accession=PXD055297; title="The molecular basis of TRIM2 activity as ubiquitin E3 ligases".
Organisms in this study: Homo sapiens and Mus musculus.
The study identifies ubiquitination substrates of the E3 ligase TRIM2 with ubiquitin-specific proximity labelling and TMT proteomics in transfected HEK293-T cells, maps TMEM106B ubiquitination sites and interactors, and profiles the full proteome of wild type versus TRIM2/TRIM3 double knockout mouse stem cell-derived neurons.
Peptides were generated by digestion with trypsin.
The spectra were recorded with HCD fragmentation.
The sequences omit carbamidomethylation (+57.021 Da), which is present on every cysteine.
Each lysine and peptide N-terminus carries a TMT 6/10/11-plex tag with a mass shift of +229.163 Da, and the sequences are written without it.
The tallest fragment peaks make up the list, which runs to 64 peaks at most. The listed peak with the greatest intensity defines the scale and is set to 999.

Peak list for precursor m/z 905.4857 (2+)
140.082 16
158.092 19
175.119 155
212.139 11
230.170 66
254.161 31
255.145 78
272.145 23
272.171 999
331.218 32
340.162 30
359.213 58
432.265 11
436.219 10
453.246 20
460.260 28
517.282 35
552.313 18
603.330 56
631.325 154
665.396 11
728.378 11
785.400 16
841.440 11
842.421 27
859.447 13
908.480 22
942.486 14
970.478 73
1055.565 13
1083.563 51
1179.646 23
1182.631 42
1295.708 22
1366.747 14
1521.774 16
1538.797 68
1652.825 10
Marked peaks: 175.119 y1+, 272.171 y2+, 1179.646 y12+, 359.213 b1+, 460.260 b2+, 517.282 b3+, 631.325 b4+, 728.378 b5+, 785.400 b6+, 842.421 b7+, 970.478 b8+, 1083.563 b9+, 1182.631 b10+, 1295.708 b11+, 1366.747 b12+, 1538.797 b14+, 158.092 y1-NH3+, 254.161 y2-H2O+, 255.145 y2-NH3+, 1521.774 b14-NH3+, 331.218 a1+, 432.265 a2+, 603.330 a4+, 942.486 a8+, 1055.565 a9+, 340.162 int(PGGQ), 453.246 int(PGGQL), 552.313 int(PGGQLV), 230.170 cleaved tag
Peptide matches:
1) ETGNPGGQLVLAGDPR [firm]
Mods: only the fixed ones
Chemical formula: C74[13C]4H129N22[15N]O26
Monoisotopic mass: 1808.9584 Da
Precursor error: -0.8 ppm
Bond coverage: 14 of 15
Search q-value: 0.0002
Organism: Mus musculus
Precursor neutral mass: 1808.957 Da
Residues whose order the peaks leave open: G13-D14